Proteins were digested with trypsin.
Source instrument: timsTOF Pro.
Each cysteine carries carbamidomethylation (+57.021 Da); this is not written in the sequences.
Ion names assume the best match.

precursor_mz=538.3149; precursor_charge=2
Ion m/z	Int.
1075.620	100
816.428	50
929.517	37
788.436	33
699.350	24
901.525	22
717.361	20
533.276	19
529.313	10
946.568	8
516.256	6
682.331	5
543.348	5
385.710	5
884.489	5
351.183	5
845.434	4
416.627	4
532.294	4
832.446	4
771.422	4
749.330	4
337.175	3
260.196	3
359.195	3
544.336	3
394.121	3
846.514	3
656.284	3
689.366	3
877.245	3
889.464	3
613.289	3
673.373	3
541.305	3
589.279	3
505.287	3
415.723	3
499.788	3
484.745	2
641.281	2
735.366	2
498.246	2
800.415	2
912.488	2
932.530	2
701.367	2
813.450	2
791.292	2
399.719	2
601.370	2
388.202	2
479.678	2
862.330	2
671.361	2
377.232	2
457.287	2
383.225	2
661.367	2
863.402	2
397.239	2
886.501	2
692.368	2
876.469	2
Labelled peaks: 260.20 y2 +LK; 543.35 y5 +PSV; 533.28 b4; 717.36 b6 +PS; 816.43 b7 +V; 929.52 b8 +L; 901.53 y8-18; 388.20 b3-17; 516.26 b4-17; 699.35 b6-18; 399.72 b7-18^2; 912.49 b8-17; 377.23 a3; 505.29 a4; 689.37 a6; 788.44 a7; 529.31 precursor-18^2; 1075.62 precursor; 397.24 PSVL internal
Best candidate: RTFQPSVLK, probable
Modifications: none
Chemical formula: C49H82N14O13
Calculated mass: 1074.6186 Da
Bonds covered: 4 of 8
Observed mass: 1074.615 Da
Order not shown by the fragments: R1-Q4, P5-S6